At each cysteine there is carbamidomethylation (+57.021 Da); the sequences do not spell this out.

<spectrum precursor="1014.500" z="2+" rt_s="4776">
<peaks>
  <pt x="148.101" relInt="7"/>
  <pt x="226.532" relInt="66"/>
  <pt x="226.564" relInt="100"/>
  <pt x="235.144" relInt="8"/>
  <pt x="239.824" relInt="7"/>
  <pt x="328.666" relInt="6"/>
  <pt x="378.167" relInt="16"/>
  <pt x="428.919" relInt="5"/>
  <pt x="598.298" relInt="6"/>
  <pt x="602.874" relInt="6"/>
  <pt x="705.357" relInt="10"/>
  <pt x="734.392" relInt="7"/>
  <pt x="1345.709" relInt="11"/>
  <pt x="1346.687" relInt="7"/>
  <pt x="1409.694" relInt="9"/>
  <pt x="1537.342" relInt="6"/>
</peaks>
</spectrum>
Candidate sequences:
  YVDLQPVGM(ox)GAFGLVCSAK [60%]
Precursor neutral mass: 2026.985 Da
Peak assignments:
  235.144 a2
  378.167 b3
  705.357 y14^2
  734.392 y7
  1409.694 y14

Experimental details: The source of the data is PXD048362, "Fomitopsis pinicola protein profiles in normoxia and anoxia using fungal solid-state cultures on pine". The sample was obtained from Fomitopsis pinicola. Peptides were produced with trypsin as the protease. The instrument was Orbitrap Exploris 480.